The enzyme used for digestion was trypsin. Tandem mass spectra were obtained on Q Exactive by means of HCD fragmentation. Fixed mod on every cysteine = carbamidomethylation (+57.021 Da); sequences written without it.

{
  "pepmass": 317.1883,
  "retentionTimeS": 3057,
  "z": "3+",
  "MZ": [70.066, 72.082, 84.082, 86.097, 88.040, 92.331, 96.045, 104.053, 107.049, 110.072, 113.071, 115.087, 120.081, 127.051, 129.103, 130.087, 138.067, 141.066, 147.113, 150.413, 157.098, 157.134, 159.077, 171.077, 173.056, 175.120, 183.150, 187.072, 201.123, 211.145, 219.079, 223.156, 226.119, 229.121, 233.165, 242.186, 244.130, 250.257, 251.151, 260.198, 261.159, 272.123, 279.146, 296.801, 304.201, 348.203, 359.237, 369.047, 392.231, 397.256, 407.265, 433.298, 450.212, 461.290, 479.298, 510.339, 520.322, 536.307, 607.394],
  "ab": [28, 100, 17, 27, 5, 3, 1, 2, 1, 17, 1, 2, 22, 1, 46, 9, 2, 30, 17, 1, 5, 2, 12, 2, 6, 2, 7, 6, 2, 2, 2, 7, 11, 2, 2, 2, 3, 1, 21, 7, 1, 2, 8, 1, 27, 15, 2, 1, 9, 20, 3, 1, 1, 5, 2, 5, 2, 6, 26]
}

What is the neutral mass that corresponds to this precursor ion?
The m/z less the proton mass (1.00728), all multiplied by 3, is 948.543 Da.

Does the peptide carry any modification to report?
Modifications to report: none.

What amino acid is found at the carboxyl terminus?
Lysine, K.

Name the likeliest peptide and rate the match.
ADGVPIHLK, 99%

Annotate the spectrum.
y(1) at 147.113; y(2) at 260.198; y(3) at 397.256; y(4) at 510.339; y(5) at 607.394; y(5)^2 at 304.201; b(2) at 187.072; y(1)-H2O at 129.103; y(1)-NH3 at 130.087; y(2)-H2O at 242.186; a(2) at 159.077; int. GV at 157.098; int. DG at 173.056; int. PI-CO at 183.150; int. PI at 211.145; int. IH-CO at 223.156; int. IH at 251.151; int. DGV at 272.123; int. PIH at 348.203; int. PIHL at 461.290; imm. P at 70.066; imm. V at 72.082; imm. K-NH3 at 84.082; imm. L/I at 86.097; imm. D at 88.040; imm. H at 110.072

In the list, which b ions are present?
b2.

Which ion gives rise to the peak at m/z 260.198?
Assignment for m/z 260.198: y(2), i.e. the last 2 residues (LK), charge 1+.

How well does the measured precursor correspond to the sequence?
The expected m/z is 317.1870, making the error +4.0 ppm.